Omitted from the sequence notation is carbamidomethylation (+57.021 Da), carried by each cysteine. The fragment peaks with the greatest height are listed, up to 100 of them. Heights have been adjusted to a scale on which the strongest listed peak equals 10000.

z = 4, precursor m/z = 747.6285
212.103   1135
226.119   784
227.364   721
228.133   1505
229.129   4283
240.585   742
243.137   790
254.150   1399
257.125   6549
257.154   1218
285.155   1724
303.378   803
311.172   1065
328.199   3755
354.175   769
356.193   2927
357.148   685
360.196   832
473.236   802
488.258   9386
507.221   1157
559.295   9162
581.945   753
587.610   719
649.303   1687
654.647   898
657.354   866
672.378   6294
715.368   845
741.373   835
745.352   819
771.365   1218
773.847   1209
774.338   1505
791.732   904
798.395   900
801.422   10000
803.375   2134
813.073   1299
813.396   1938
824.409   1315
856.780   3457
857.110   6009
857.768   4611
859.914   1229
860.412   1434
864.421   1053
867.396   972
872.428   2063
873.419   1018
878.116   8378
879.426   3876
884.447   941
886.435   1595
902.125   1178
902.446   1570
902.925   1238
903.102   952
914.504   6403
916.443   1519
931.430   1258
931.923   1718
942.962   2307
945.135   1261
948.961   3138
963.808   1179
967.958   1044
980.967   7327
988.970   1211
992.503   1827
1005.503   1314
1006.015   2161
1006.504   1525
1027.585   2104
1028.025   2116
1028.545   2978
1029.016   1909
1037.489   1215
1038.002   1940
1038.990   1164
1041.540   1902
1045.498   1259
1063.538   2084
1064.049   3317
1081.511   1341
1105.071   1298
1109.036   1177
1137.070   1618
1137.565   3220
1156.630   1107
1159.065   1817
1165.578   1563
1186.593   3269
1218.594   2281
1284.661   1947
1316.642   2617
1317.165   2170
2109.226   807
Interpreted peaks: 488.258 y5; 559.295 y6; 672.378 y7; 801.422 y8; 914.504 y9; 1027.585 y10; 1156.630 y11; 886.435 y16^2; 942.962 y17^2; 992.503 y18^2; 1028.025 y19^2; 1063.538 y20^2; 1137.070 y21^2; 1218.594 y22^2; 1316.642 y24^2; 228.133 b3; 285.155 b4; 356.193 b5; 715.368 b8; 229.129 y2-NH3; 1186.593 y22-CH4SO^2; 1284.661 y24-CH4SO^2; 328.199 a5; 226.119 internal-GAP; 257.125 internal-NAA; 649.303 internal-PVYM[Oxidation]AA; 1064.049 y20^2 iso1; 1137.565 y21^2 iso1
Rank 1: VGAGAPVYM[Oxidation]AAVLEYLTAEILELAGNAAR with a calcium ion in place of two protons (+37.947 Da) (unlocalised)
Estimated probability: 90%
Neutral mass: 2986.485 Da

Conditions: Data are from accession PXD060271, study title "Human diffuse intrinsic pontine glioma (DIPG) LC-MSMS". Derived from Homo sapiens. Whole cell lysates pulled down with anti-Flag affinity gel; eluates run on SDS-PAGE, Coomassie-stained, all bands excised and in-gel digested; LC-MS/MS on Q Exactive HF; proteins searched against human UniProt at 1% FDR. The enzyme used for digestion was trypsin. Fragment spectra were generated by HCD and measured on Q Exactive HF.